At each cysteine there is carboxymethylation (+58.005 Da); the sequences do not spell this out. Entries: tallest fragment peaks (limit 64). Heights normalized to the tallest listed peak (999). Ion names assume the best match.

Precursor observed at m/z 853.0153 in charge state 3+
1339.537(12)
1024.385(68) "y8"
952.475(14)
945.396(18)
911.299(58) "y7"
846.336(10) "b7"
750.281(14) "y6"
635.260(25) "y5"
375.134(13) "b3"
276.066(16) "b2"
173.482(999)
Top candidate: NCVDINECVLNSLLCDNGQCR
Probability correct: 0.90
PTMs: only the fixed ones | Molecular formula: C99H161N29O42S4 | Calculated monoisotopic mass: 2556.0237 Da | Intensity explained: 16% | Bonds covered: 7 of 20 | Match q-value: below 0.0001 | Neutral mass: 2556.024 Da

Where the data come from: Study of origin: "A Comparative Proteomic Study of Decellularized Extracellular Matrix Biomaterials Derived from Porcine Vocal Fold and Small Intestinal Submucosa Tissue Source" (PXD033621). Species: Sus scrofa. Sample conditions: material: vocal fold; treatment: decellularized. The digest was prepared with trypsin. Recorded on Orbitrap Fusion.